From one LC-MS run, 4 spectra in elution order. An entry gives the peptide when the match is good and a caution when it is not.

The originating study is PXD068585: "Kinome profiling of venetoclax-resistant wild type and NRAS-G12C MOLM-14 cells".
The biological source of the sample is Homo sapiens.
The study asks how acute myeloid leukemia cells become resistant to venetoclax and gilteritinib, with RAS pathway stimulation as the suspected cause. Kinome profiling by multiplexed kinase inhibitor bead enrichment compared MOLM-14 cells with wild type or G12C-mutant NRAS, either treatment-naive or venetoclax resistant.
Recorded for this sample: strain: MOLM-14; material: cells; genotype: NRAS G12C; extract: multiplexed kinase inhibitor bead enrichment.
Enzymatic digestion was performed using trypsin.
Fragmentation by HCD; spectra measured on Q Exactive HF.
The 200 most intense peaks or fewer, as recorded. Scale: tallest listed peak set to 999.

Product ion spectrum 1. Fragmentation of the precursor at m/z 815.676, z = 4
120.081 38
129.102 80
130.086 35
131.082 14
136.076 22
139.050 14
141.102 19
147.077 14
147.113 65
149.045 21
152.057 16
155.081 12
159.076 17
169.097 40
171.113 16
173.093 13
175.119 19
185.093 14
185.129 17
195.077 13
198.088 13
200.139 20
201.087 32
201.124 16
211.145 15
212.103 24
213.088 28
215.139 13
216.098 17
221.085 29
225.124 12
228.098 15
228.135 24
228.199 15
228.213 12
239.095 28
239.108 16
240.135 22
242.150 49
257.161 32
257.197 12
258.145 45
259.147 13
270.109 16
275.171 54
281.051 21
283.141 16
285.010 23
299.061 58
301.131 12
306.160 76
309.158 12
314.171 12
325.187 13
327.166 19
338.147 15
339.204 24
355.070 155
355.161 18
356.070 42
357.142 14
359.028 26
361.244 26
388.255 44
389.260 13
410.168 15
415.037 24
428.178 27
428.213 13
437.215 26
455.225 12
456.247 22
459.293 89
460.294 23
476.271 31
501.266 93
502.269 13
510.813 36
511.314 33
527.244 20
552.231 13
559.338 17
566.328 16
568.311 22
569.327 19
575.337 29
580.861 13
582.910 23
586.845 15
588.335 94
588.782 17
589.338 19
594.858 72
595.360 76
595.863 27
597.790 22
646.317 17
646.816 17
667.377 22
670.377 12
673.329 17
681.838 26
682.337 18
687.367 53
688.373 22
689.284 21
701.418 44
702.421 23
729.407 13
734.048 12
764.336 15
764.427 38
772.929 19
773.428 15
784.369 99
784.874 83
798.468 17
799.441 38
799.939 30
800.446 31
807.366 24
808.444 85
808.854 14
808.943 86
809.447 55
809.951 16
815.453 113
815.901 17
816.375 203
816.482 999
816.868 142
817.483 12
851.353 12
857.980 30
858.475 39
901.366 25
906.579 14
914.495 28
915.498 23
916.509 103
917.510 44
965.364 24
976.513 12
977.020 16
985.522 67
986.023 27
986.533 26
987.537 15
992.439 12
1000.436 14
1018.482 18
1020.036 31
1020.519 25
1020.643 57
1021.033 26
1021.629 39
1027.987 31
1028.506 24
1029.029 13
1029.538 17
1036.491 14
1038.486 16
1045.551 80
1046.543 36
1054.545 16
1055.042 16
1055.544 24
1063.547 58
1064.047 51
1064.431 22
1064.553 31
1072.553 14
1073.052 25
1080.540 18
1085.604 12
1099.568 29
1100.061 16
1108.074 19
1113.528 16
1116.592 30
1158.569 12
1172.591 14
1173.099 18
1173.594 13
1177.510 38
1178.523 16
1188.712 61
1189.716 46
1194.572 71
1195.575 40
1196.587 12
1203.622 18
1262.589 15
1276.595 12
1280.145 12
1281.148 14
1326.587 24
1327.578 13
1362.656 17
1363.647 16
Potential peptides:
1. KKPTPIQLNPAPDGSAVN[-17.0265]GTSSAETNLEALQK (prob. 70%)
Interpreted peaks:
| m/z | ion |
|---|---|
| 129.102 | b2^2 |
| 130.086 | y1-NH3 |
| 147.113 | y1 |
| 198.088 | GSA-H2O internal |
| 216.098 | GSA internal |
| 257.161 | y2-H2O |
| 257.197 | b2 |
| 258.145 | y2-NH3 |
| 259.147 | y2-NH3+i |
| 270.109 | PDG internal |
| 275.171 | y2 |
| 283.141 | NPA internal |
| 314.171 | LEA internal |
| 325.187 | LNP internal |
| 339.204 | PIQ internal |
| 355.161 | SAVN[-17.0265] internal |
| 357.142 | PDGS internal |
| 388.255 | y3 |
| 389.260 | y3+i |
| 428.178 | PDGSA internal |
| 428.213 | NLEA internal |
| 459.293 | y4 |
| 460.294 | y4+i |
| 510.813 | b9^2 |
| 511.314 | b9^2+i |
| 527.244 | PDGSAV internal |
| 559.338 | b10^2 |
| 566.328 | PIQLN internal |
| 588.335 | y5 |
| 589.338 | y5+i |
| 594.858 | b11^2 |
| 595.360 | b11^2+i |
| 595.863 | b11^2+2i |
| 701.418 | y6 |
| 702.421 | y6+i |
| 729.407 | b14^2 |
| 772.929 | b15^2 |
| 773.428 | b15^2+i |
| 799.441 | b16-H2O^2 |
| 799.939 | b16-H2O^2+i |
| 800.446 | b16-H2O^2+2i |
| 808.444 | b16^2 |
| 808.943 | b16^2+i |
| 809.447 | b16^2+2i |
| 809.951 | b16^2+3i |
| 857.980 | b17^2 |
| 858.475 | b17^2+i |
| 906.579 | b8 |
| 916.509 | y8 |
| 917.510 | y8+i |
| 976.513 | b20-H2O^2 |
| 977.020 | b20-H2O^2+i |
| 985.522 | b20^2 |
| 986.023 | b20^2+i |
| 986.533 | b20^2+2i |
| 1020.036 | b21-H2O^2 |
| 1020.519 | b21-NH3^2 |
| 1027.987 | y21-NH3^2 |
| 1029.029 | b21^2 |
| 1029.538 | b21^2+i |
| 1036.491 | y21^2 |
| 1045.551 | y9 |
| 1063.547 | b22-H2O^2 |
| 1064.047 | b22-H2O^2+i |
| 1064.553 | b22-H2O^2+2i |
| 1072.553 | b22^2 |
| 1073.052 | b22^2+i |
| 1099.568 | y10-NH3 |
| 1108.074 | b23^2 |
| 1116.592 | y10 |
| 1172.591 | b24^2 |
| 1173.099 | b24^2+i |
| 1173.594 | b24^2+2i |
| 1188.712 | b11 |
| 1189.716 | b11+i |
| 1203.622 | y11 |
| 1280.145 | b26^2 |

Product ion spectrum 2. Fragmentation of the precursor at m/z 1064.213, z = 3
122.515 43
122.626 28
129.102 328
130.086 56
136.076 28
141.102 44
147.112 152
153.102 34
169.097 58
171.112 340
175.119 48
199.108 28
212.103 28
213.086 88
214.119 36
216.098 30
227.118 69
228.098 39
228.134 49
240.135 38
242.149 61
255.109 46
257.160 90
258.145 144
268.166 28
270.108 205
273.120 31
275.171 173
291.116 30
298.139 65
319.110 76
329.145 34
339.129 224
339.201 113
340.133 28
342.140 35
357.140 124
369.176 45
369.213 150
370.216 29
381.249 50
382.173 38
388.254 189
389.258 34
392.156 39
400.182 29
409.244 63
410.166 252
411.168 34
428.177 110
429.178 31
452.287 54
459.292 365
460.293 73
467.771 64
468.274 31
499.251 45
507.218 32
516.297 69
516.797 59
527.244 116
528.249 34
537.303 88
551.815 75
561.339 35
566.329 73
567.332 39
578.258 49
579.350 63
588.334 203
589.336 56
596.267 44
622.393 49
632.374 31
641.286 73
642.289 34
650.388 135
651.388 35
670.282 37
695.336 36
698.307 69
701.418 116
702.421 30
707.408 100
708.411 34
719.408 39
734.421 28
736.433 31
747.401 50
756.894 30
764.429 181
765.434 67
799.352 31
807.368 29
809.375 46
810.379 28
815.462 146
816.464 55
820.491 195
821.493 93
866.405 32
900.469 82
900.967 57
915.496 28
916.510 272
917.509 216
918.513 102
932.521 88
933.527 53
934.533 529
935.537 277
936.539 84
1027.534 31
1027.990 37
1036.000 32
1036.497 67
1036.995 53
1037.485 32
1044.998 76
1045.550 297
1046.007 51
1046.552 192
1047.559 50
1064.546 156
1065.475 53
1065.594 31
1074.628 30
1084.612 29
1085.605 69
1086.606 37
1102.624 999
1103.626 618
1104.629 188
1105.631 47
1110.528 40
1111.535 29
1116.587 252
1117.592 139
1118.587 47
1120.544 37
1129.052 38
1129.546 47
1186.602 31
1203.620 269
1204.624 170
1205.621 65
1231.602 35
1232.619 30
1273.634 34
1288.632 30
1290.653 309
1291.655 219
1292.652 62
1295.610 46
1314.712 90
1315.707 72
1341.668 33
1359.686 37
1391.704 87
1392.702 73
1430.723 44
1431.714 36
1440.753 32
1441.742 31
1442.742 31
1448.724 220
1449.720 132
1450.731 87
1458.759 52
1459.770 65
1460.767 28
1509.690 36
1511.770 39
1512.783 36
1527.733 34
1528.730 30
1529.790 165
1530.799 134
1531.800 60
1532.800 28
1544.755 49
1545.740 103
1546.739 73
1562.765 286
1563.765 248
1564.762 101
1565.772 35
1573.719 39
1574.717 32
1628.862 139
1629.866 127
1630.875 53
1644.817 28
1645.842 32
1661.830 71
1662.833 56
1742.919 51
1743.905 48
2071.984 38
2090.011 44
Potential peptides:
1. [+42.0106]-KPTPIQLNPAPDGSAVNGTSSAETNLEALQK (prob. 80%)
Interpreted peaks:
| m/z | ion |
|---|---|
| 129.102 | y1-H2O |
| 130.086 | y1-NH3 |
| 141.102 | PA-CO internal |
| 147.112 | y1 |
| 169.097 | PA internal |
| 171.112 | b1 |
| 199.108 | PT internal |
| 212.103 | NP internal |
| 213.086 | PD internal |
| 214.119 | VN internal |
| 216.098 | TN internal |
| 228.134 | LN internal |
| 242.149 | IQ internal |
| 255.109 | NGT-H2O internal |
| 257.160 | y2-H2O |
| 258.145 | y2-NH3 |
| 268.166 | b2 |
| 270.108 | PDG internal |
| 273.120 | NGT internal |
| 275.171 | y2 |
| 339.201 | PIQ internal |
| 357.140 | PDGS internal |
| 369.213 | b3 |
| 370.216 | b3+i |
| 388.254 | y3 |
| 389.258 | y3+i |
| 409.244 | PTPI internal |
| 428.177 | PDGSA internal |
| 429.178 | PDGSA internal+i |
| 452.287 | PIQL internal |
| 459.292 | y4 |
| 460.293 | y4+i |
| 467.771 | b8^2 |
| 468.274 | b8^2+i |
| 516.297 | b9^2 |
| 516.797 | b9^2+i |
| 527.244 | PDGSAV internal |
| 528.249 | PDGSAV internal+i |
| 537.303 | PTPIQ internal |
| 551.815 | b10^2 |
| 561.339 | b5-H2O |
| 566.329 | PIQLN internal |
| 567.332 | PIQLN internal+i |
| 579.350 | b5 |
| 588.334 | y5 |
| 589.336 | y5+i |
| 650.388 | PTPIQL internal |
| 651.388 | PTPIQL internal+i |
| 701.418 | y6 |
| 702.421 | y6+i |
| 707.408 | b6 |
| 708.411 | b6+i |
| 756.894 | b15-NH3^2 |
| 815.462 | y7 |
| 816.464 | y7+i |
| 820.491 | b7 |
| 821.493 | b7+i |
| 900.469 | b18^2 |
| 900.967 | b18^2+i |
| 916.510 | y8 |
| 917.509 | y8+i |
| 918.513 | y8+2i |
| 934.533 | b8 |
| 935.537 | b8+i |
| 936.539 | b8+2i |
| 1027.534 | y9-H2O |
| 1036.000 | y21-H2O^2 |
| 1036.497 | y21-NH3^2 |
| 1036.995 | y21-NH3^2+i |
| 1044.998 | y21^2 |
| 1045.550 | y9 |
| 1046.552 | y9+i |
| 1047.559 | y9+2i |
| 1074.628 | a10 |
| 1084.612 | b10-H2O |
| 1085.605 | b10-NH3 |
| 1086.606 | b10-NH3+i |
| 1102.624 | b10 |
| 1103.626 | b10+i |
| 1104.629 | b10+2i |
| 1105.631 | b10+3i |
| 1116.587 | y10 |
| 1117.592 | y10+i |
| 1118.587 | y10+2i |
| 1120.544 | y23-NH3^2 |
| 1129.052 | y23^2 |
| 1129.546 | y23^2+i |
| 1186.602 | y11-NH3 |
| 1203.620 | y11 |
| 1204.624 | y11+i |
| 1205.621 | y11+2i |
| 1273.634 | y12-NH3 |
| 1290.653 | y12 |
| 1291.655 | y12+i |
| 1292.652 | y12+2i |
| 1314.712 | b12 |
| 1315.707 | b12+i |
| 1391.704 | y13 |
| 1392.702 | y13+i |
| 1440.753 | b14-H2O |
| 1448.724 | y14 |
| 1449.720 | y14+i |
| 1450.731 | y14+2i |
| 1458.759 | b14 |
| 1459.770 | b14+i |
| 1460.767 | b14+2i |
| 1511.770 | b15-H2O |
| 1512.783 | b15-H2O+i |
| 1529.790 | b15 |
| 1530.799 | b15+i |
| 1531.800 | b15+2i |
| 1532.800 | b15+3i |
| 1544.755 | y15-H2O |
| 1545.740 | y15-NH3 |
| 1546.739 | y15-NH3+i |
| 1562.765 | y15 |
| 1563.765 | y15+i |
| 1564.762 | y15+2i |
| 1565.772 | y15+3i |
| 1628.862 | b16 |
| 1629.866 | b16+i |
| 1630.875 | b16+2i |
| 1644.817 | y16-NH3 |
| 1661.830 | y16 |
| 1662.833 | y16+i |
| 1742.919 | b17 |
| 2071.984 | y21-NH3 |

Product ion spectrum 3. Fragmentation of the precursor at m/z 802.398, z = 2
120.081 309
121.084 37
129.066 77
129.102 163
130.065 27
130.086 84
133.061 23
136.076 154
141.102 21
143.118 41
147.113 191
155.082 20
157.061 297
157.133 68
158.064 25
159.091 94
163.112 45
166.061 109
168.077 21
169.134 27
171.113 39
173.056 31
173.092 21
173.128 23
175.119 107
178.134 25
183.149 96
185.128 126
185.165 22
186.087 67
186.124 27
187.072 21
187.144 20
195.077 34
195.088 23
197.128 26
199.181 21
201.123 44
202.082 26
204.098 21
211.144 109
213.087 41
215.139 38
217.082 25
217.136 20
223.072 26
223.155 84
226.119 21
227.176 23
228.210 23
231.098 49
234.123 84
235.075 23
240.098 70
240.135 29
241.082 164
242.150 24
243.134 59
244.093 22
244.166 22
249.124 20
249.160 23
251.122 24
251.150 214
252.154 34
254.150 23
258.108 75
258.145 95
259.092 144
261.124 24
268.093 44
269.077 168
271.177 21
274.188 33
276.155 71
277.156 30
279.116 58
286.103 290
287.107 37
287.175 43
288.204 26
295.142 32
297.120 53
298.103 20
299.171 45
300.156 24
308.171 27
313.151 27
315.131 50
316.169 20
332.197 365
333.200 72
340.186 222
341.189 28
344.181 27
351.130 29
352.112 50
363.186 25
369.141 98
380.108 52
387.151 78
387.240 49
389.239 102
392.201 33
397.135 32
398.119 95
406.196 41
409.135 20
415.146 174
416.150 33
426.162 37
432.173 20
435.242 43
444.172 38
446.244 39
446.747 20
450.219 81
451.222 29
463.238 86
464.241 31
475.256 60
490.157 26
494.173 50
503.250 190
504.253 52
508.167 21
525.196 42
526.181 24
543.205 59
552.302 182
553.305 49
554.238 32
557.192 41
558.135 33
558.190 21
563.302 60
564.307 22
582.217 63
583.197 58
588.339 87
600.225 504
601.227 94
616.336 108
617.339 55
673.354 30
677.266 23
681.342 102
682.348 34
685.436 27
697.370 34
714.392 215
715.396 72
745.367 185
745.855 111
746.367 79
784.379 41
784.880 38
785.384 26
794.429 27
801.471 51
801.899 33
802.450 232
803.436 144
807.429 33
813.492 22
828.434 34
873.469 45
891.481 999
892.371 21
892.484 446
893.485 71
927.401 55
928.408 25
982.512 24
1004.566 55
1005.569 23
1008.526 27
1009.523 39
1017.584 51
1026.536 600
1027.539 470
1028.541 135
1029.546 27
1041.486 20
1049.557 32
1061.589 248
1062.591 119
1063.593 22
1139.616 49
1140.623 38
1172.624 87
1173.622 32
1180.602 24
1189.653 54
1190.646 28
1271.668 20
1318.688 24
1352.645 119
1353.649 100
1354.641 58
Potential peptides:
1. [+42.0106]-NEEQGIPLEYLEK (prob. 85%)
From protein: Deoxycytidine kinase (DCK, P27707)
Interpreted peaks:
| m/z | ion |
|---|---|
| 129.066 | a1 |
| 129.102 | y1-H2O |
| 130.086 | y1-NH3 |
| 136.076 | imm Y |
| 143.118 | GI-CO internal |
| 147.113 | y1 |
| 157.061 | b1 |
| 158.064 | b1+i |
| 171.113 | GI internal |
| 183.149 | IP-CO internal |
| 186.087 | QG internal |
| 211.144 | IP internal |
| 215.139 | LE-CO internal |
| 231.098 | EE-CO internal |
| 241.082 | EE-H2O internal |
| 243.134 | LE internal |
| 249.160 | YL-CO internal |
| 258.108 | a2 |
| 258.145 | y2-H2O |
| 259.092 | EE internal |
| 268.093 | b2-H2O |
| 269.077 | b2-NH3 |
| 276.155 | y2 |
| 277.156 | YL internal |
| 286.103 | b2 |
| 287.107 | b2+i |
| 297.120 | EQG-H2O internal |
| 299.171 | QGI internal |
| 315.131 | EQG internal |
| 340.186 | PLE internal |
| 341.189 | PLE internal+i |
| 387.151 | a3 |
| 389.239 | y3 |
| 397.135 | b3-H2O |
| 398.119 | b3-NH3 |
| 406.196 | LEY internal |
| 415.146 | b3 |
| 416.150 | b3+i |
| 444.172 | EEQG internal |
| 446.244 | y7^2 |
| 446.747 | y7^2+i |
| 503.250 | PLEY internal |
| 504.253 | PLEY internal+i |
| 525.196 | b4-H2O |
| 526.181 | b4-NH3 |
| 543.205 | b4 |
| 552.302 | y4 |
| 553.305 | y4+i |
| 582.217 | b5-H2O |
| 583.197 | b5-NH3 |
| 600.225 | b5 |
| 601.227 | b5+i |
| 616.336 | PLEYL internal |
| 617.339 | PLEYL internal+i |
| 681.342 | y5 |
| 682.348 | y5+i |
| 794.429 | y6 |
| 873.469 | y7-H2O |
| 891.481 | y7 |
| 892.484 | y7+i |
| 893.485 | y7+2i |
| 1004.566 | y8 |
| 1005.569 | y8+i |
| 1061.589 | y9 |
| 1062.591 | y9+i |
| 1063.593 | y9+2i |
| 1172.624 | y10-NH3 |
| 1173.622 | y10-NH3+i |
| 1189.653 | y10 |
| 1190.646 | y10+i |
| 1318.688 | y11 |

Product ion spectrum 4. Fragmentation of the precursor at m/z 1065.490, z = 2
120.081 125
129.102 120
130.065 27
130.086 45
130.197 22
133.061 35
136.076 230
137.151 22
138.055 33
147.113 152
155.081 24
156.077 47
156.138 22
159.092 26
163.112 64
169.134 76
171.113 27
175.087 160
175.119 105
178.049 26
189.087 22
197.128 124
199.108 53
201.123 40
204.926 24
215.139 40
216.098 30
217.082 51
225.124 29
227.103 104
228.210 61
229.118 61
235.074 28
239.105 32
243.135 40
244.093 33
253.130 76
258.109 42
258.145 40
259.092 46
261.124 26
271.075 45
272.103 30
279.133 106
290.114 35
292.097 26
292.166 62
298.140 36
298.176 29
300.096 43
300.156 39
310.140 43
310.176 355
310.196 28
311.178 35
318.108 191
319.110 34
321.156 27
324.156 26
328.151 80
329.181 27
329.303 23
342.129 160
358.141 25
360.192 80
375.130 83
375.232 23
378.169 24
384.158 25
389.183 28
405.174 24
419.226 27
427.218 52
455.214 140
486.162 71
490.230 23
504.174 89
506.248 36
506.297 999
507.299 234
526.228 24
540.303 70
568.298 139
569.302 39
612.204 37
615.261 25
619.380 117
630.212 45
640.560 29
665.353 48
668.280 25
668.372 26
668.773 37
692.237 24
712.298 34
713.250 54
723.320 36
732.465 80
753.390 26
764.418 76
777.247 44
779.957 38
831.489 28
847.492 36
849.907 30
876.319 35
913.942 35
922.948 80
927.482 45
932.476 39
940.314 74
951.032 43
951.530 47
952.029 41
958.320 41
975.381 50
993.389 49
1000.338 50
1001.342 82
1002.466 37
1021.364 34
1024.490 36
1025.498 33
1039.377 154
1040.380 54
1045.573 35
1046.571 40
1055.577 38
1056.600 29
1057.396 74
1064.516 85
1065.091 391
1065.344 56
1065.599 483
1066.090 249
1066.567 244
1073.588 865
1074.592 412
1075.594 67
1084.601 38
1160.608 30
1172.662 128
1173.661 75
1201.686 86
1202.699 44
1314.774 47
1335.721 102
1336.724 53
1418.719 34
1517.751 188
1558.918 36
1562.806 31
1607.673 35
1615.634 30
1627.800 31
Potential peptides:
1. W[+15.9949]DGEGSM[+15.9949]YVPEDLLPVYK (prob. 70%)
Interpreted peaks:
| m/z | ion |
|---|---|
| 129.102 | y1-H2O |
| 130.086 | y1-NH3 |
| 136.076 | imm Y |
| 147.113 | y1 |
| 159.092 | imm W |
| 169.134 | VP-CO internal |
| 175.087 | a1 |
| 197.128 | VP internal |
| 199.108 | PE-CO internal |
| 201.123 | DL-CO internal |
| 227.103 | PE internal |
| 229.118 | DL internal |
| 235.074 | SM[+15.9949] internal |
| 244.093 | GEG internal |
| 290.114 | a2 |
| 292.097 | GSM[+15.9949] internal |
| 292.166 | y2-H2O |
| 300.096 | b2-H2O |
| 310.176 | y2 |
| 311.178 | y2+i |
| 318.108 | b2 |
| 319.110 | b2+i |
| 342.129 | PED internal |
| 360.192 | YVP internal |
| 375.130 | b3 |
| 455.214 | PEDL internal |
| 486.162 | b4-H2O |
| 504.174 | b4 |
| 506.297 | y4 |
| 507.299 | y4+i |
| 568.298 | PEDLL internal |
| 569.302 | PEDLL internal+i |
| 619.380 | y5 |
| 630.212 | b6-H2O |
| 665.353 | PEDLLP internal |
| 732.465 | y6 |
| 777.247 | b7-H2O |
| 847.492 | y7 |
| 940.314 | b8-H2O |
| 958.320 | b8 |
| 993.389 | b9-CH4SO |
| 1039.377 | b9-H2O |
| 1040.380 | b9-H2O+i |
| 1055.577 | y9-H2O |
| 1057.396 | b9 |
| 1073.588 | y9 |
| 1074.592 | y9+i |
| 1075.594 | y9+2i |
| 1172.662 | y10 |
| 1173.661 | y10+i |
| 1335.721 | y11 |
| 1336.724 | y11+i |
| 1562.806 | y14-CH4SO |